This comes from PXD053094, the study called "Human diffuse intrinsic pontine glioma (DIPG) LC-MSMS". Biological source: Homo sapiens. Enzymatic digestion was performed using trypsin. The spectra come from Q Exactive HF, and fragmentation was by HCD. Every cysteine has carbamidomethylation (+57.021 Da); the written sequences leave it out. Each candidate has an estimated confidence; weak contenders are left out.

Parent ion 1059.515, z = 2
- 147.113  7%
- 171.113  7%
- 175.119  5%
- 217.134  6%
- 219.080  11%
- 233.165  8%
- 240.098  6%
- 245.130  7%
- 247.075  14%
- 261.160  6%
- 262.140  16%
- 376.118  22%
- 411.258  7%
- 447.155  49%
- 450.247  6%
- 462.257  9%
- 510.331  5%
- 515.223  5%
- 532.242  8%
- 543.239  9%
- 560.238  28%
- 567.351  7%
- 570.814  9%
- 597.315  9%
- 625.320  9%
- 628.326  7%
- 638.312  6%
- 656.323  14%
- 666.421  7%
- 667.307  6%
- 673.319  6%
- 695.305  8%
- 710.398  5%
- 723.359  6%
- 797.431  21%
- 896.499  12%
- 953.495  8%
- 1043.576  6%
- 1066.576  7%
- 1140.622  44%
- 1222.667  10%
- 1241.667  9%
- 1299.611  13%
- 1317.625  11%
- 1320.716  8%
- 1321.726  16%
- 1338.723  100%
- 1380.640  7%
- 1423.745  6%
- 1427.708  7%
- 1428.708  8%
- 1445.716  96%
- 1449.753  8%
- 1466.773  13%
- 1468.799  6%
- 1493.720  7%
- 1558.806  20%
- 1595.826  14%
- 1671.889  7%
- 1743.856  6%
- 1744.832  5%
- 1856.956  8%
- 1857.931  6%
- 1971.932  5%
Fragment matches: no assignments
Candidate sequences: unidentified
Observed mass: 2117.015 Da